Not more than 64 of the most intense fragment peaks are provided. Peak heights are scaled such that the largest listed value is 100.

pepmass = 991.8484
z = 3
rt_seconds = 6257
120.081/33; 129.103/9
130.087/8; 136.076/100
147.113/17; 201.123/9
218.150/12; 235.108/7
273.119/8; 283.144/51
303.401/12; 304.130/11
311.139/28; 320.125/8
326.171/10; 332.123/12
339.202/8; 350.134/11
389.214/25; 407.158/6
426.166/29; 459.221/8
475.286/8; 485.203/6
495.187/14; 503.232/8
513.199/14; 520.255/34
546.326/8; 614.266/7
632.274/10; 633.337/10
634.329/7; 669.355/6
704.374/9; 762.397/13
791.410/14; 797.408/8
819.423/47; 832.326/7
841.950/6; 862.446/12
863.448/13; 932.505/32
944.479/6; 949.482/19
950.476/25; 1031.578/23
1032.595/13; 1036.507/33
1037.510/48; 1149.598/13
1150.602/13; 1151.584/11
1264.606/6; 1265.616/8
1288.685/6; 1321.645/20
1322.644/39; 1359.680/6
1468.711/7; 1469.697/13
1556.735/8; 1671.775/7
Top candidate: SVTGNPLQFSQSLYYGTVVLGSEAGTAVK
Estimated confidence: 90%
PTMs: none; Matched intensity: 36%; Backbone bonds with an ion: 13 of 28; Protein: Cadherin-related family member 5 (Cdhr5, Q8VHF2); Taxon: Mus musculus
Annotated peaks:
m/z 120.081: imm. F
m/z 129.103: y1-H2O
m/z 130.087: y1-NH3
m/z 136.076: imm. Y
m/z 147.113: y1
m/z 201.123: y4-NH3(2+)
m/z 273.119: int. TGN
m/z 339.202: int. PLQ
m/z 459.221: b5
m/z 475.286: y5
m/z 485.203: int. YYGT
m/z 546.326: y6
m/z 669.355: b7
m/z 762.397: y8
m/z 797.408: b8
m/z 819.423: y9
m/z 932.505: y10
m/z 944.479: b9
m/z 1031.578: y11
m/z 1288.685: y14
m/z 1359.680: b13
Probably co-isolated: YFDSFGDLSSASAIMGNAK (2+, m/z 990.96): y2 218.150, b2 311.139, y4 389.214, b3 426.166, b4 513.199, y5 520.255, y6 633.337, y7 704.374, y8 791.410, y9 862.446, y11 1036.507, y12 1149.598, y14 1321.645, y15 1468.711

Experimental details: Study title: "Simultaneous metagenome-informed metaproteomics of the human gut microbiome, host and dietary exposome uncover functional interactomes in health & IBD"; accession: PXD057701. Species in the dataset: Homo sapiens and Mus musculus. Stool lysed in 5% SDS, S-trap tryptic digestion, Oasis HLB cleanup; nanoUPLC HSS T3 C18, 155 min gradient; Q Exactive HF-X data-dependent Top10 label-free acquisition. For digestion, trypsin was used. The technique used to fragment the peptides was HCD.